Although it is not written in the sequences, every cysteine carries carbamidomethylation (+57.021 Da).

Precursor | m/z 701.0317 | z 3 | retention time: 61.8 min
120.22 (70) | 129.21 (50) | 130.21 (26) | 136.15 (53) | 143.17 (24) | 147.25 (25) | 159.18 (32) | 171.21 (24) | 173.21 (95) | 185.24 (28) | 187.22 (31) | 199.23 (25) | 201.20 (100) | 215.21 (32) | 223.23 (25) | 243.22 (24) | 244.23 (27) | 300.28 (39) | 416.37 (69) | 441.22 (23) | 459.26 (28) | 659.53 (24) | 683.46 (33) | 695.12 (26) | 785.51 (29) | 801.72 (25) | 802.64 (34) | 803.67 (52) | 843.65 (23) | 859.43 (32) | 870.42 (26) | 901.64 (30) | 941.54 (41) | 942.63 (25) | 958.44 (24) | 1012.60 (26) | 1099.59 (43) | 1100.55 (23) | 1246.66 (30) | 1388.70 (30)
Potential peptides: {"SLVAQTIAAFSAASTDKYEK": 0.99}
PTMs: none
Elemental formula: C93H149N23O32
Theoretical neutral mass: 2100.0739 Da
Mass error: -0.3 ppm
Matched intensity: 58%
Backbone bonds with an ion: 11 of 19
Neutral mass: 2100.073 Da
Peak identities: 120.22 -> F immonium, 129.21 -> y_1-H2O, 136.15 -> Y immonium, 147.25 -> y_1, 173.21 -> a_2, 201.20 -> b_2, 300.28 -> b_3, 416.37 -> y_11 3+, 659.53 -> y_12 2+, 801.72 -> y_15 2+, 870.42 -> y_7, 901.64 -> y_17 2+, 941.54 -> y_8, 942.63 -> y_8 isotope, 1012.60 -> y_9, 1099.59 -> y_10, 1100.55 -> y_10 isotope, 1246.66 -> y_11, 1388.70 -> y_13

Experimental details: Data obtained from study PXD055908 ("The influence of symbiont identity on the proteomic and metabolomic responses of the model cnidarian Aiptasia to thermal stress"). The sample was prepared from Exaiptasia diaphana. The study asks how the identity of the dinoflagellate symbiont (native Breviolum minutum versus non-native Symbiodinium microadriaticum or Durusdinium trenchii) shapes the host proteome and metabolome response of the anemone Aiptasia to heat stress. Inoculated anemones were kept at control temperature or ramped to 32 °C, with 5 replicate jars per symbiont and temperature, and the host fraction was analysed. Recorded for this sample: material: host tissue fraction (symbionts removed). The proteins were cleaved with trypsin. Measured on Orbitrap Fusion Lumos (HCD). Fragment tolerance: 0.5 m/z.